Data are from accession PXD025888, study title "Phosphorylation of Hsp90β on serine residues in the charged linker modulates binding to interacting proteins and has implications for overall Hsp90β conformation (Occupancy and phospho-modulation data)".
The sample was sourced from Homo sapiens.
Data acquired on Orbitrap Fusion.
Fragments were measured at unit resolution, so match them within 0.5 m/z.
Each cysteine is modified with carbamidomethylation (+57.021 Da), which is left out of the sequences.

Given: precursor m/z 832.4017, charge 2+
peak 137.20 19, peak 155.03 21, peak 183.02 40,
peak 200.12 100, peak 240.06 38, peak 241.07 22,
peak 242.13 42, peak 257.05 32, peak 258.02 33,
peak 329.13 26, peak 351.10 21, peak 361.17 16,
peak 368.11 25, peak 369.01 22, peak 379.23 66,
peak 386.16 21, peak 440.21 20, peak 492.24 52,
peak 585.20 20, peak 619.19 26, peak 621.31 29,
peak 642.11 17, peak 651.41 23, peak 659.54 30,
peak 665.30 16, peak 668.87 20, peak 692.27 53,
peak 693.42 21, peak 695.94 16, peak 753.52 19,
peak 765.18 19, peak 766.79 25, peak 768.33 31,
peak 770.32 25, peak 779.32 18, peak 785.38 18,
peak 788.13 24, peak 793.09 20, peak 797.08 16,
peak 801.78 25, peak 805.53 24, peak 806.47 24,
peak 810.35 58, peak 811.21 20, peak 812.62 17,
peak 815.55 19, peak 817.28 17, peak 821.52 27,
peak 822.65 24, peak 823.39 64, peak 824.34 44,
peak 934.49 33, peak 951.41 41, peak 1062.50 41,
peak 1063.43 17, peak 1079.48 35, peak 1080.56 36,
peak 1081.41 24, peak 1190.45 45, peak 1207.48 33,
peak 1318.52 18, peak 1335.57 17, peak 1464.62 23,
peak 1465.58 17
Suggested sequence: AQEQQQQMAELHSK(+8)
Est. probability: 99%
Modifications: a heavy SILAC label on K14; Formula: C61[13C]6H110N20[15N]2O25S; Protein's organism: Homo sapiens; Measured neutral mass: 1662.789 Da
Assigned peaks: b(2) at 200.12; y(3) at 379.23; y(6) at 692.27; y(4) at 492.24; y(2) at 242.13; y(9)-NH3 at 1062.50; y(8) at 951.41; b(2)-NH3 at 183.02; y(9) at 1079.48; y(10) at 1207.48; y(5) at 621.31; b(3) at 329.13; y(12) at 1464.62; y(1) at 155.03; y(6) iso1 at 693.42; b(5) at 585.20; b(4)-NH3 at 440.21; y(11)-NH3 at 1318.52; y(9)-NH3 iso1 at 1063.43; y(11) at 1335.57; y(12) iso1 at 1465.58; y(3)-H2O at 361.17; y(13) 2+ at 797.08